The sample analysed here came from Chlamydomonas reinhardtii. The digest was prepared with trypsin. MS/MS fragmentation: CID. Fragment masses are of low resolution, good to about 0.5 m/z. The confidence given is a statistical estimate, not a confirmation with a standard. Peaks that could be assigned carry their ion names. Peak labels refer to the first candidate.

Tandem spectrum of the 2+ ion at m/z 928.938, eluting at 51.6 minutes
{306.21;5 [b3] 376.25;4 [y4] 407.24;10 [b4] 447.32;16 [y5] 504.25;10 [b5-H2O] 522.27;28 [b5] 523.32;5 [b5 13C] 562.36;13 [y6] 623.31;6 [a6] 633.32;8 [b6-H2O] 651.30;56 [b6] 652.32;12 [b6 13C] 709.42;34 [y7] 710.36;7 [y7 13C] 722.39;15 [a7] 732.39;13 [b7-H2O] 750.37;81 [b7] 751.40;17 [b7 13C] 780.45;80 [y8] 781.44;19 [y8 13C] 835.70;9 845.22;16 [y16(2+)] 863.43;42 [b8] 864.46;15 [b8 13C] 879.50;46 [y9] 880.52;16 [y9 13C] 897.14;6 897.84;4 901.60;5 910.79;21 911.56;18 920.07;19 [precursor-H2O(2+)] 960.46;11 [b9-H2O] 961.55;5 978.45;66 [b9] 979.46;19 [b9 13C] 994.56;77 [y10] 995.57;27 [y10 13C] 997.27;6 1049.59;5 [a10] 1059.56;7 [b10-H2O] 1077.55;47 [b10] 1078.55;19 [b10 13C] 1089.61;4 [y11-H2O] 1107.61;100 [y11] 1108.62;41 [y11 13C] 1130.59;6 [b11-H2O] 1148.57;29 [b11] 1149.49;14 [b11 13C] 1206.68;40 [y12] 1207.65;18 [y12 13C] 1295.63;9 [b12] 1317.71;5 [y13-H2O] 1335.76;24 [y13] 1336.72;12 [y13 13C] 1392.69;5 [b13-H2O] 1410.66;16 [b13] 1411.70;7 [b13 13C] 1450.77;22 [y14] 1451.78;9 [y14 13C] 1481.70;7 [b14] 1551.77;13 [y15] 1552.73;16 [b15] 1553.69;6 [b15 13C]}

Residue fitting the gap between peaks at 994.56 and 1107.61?
Observed 113.05, residue mass 113.08, matched to leucine or isoleucine (L/I).

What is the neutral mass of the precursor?
1855.861 Da. Working: subtract the proton mass 1.00728 from the m/z, then multiply by 2.

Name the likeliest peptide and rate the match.
[-17.0265]-QGHTDEVLDVAFDAAGTK (firm, 99%)

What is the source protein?
Dynein assembly factor with WD repeat domains 1 (DAW1, Q3Y8L7), residues 302 to 319 (other genes whose proteins hold it: 1).

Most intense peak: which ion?
At m/z 1107.61: y11, corresponding to the last 11 residues (LDVAFDAAGTK), charge 1+.

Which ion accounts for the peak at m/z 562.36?
m/z 562.36 corresponds to y6, i.e. the last 6 residues (DAAGTK), charge 1+.